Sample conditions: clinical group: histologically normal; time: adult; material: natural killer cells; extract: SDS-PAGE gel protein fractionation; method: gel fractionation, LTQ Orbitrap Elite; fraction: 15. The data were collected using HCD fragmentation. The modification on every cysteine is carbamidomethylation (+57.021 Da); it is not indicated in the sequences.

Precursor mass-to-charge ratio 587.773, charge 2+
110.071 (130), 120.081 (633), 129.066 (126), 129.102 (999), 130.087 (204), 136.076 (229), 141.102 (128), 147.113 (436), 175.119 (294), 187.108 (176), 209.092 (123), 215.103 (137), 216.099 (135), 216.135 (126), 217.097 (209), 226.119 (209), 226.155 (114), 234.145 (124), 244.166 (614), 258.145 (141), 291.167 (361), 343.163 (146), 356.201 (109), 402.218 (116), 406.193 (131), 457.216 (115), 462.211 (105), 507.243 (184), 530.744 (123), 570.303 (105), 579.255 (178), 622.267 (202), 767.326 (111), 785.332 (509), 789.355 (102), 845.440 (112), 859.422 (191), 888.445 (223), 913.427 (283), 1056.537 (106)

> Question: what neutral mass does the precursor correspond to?
1173.531 Da, i.e. (m/z − 1.00728) × 2.

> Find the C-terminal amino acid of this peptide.
Lysine, symbol K.

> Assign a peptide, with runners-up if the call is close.
FNKYDTDGSK
Assignment confidence: 99%

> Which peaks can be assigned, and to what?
[(120.081, "immonium F"), (129.102, "y1-H2O"), (130.087, "y1-NH3"), (136.076, "immonium Y"), (147.113, "y1"), (216.135, "y2-H2O"), (234.145, "y2"), (291.167, "y3"), (406.193, "y4"), (457.216, "y8(2+)"), (507.243, "y5"), (579.255, "p-NH3(2+)"), (622.267, "y6"), (767.326, "y7-H2O"), (785.332, "y7"), (913.427, "y8")]